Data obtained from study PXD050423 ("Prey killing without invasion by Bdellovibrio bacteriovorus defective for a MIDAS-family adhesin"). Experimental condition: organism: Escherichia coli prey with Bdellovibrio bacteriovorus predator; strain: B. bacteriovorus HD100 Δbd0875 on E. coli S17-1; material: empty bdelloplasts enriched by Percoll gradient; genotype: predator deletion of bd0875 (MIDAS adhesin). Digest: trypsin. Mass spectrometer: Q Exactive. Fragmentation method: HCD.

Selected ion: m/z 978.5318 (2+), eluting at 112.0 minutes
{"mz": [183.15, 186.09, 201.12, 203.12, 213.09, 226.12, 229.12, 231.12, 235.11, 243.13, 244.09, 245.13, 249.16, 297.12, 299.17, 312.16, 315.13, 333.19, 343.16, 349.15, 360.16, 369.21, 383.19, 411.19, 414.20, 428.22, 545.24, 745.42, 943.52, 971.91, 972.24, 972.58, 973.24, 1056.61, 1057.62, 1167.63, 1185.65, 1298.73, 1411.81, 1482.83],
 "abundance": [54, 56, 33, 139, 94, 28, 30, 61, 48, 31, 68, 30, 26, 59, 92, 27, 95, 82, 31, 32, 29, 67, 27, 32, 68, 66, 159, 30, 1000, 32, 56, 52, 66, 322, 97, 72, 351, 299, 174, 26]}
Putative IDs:
- MVENALLEIPTGLIEASR	99%
Mods: none; Calculated mass: 1955.0398 Da; Explained intensity: 84%; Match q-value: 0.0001; Observed mass: 1955.049 Da; Stretches of unproven order: M1-V2, P10-T11, G12-E15, A16-R18
Fragment matches:
- 186.09: internal NA
- 201.12: internal VE-CO
- 203.12: a_2
- 229.12: internal VE
- 231.12: b_2
- 243.13: internal LE
- 244.09: internal EN
- 245.13: y_2-NH3
- 297.12: internal ENA-H2O
- 299.17: internal NAL
- 315.13: internal ENA
- 333.19: y_3
- 343.16: internal VEN
- 360.16: b_3
- 369.21: internal IPTG
- 414.20: internal VENA
- 428.22: internal ENAL
- 545.24: b_5
- 745.42: y_7
- 943.52: y_9
- 1056.61: y_10
- 1167.63: y_11-H2O
- 1185.65: y_11
- 1298.73: y_12
- 1411.81: y_13
- 1482.83: y_14